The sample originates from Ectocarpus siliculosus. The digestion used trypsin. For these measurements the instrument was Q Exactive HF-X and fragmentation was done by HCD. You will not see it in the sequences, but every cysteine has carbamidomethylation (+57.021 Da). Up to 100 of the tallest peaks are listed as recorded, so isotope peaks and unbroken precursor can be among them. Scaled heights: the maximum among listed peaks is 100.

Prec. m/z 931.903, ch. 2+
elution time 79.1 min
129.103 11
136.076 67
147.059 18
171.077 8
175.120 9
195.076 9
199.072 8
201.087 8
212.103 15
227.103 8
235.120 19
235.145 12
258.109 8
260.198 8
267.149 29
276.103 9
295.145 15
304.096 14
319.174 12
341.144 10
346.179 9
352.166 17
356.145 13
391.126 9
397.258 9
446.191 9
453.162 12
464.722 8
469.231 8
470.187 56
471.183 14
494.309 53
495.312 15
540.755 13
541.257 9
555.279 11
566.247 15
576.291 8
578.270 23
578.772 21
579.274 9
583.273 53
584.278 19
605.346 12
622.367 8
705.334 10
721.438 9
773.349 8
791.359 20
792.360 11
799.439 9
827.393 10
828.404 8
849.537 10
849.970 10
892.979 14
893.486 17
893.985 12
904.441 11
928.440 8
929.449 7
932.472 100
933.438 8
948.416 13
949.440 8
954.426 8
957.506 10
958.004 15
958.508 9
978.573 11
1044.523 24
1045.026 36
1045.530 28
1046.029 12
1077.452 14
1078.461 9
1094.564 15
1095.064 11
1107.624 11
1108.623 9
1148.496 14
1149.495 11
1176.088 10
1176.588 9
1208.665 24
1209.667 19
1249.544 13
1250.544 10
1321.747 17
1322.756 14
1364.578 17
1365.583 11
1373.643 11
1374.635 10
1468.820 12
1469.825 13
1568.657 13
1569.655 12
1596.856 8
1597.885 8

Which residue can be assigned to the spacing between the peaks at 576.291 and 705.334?
The gap equals 129.043 and corresponds to glutamate (E), which has a residue mass of 129.043.

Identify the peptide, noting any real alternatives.
FFGFDTAENEEAWGSR - near certain

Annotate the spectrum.
y_1: 175.120
y_3: 319.174
y_5: 576.291
y_6: 705.334
y_8: 948.416
y_9: 1077.452
y_10: 1148.496
y_11: 1249.544
y_12: 1364.578
y_14: 1568.657
b_2: 295.145
b_3: 352.166
y_10-NH3^2: 566.247
a_2: 267.149
y_9 13C: 1078.461
y_10 13C: 1149.495
y_11 13C: 1250.544
y_12 13C: 1365.583
y_14 13C: 1569.655